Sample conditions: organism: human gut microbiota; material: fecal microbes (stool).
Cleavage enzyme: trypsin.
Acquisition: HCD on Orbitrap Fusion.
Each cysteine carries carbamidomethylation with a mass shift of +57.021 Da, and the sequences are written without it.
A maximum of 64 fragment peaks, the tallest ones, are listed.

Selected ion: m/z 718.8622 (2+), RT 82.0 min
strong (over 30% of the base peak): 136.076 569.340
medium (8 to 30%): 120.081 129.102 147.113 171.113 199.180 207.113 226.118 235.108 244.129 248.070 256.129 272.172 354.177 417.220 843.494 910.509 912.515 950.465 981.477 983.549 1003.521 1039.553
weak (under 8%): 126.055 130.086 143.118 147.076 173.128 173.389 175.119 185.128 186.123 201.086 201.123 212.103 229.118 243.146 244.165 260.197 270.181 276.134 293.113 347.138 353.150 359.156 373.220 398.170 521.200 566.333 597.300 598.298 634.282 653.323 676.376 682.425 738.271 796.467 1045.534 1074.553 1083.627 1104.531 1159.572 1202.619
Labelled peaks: 136.076 imm. Y, 173.128 internal VT-CO, 175.119 y1, 201.123 internal VT, 207.113 a2, 235.108 b2, 272.172 y2, 293.113 internal YE, 373.220 y3, 398.170 b3, 521.200 internal YENN, 569.340 y5, 682.425 y6, 738.271 b6-NH3, 796.467 y7, 910.509 y8, 1039.553 y9, 1202.619 y10
Likeliest peptide: YAYENNIPVTPR 0.99
Modifications: none
Formula: C65H97N17O20
Explained intensity: 44%
Cleavages seen: 9 of 11
Precursor neutral mass: 1435.710 Da
Order not fixed by the main ion series: Y1-A2, P8-V9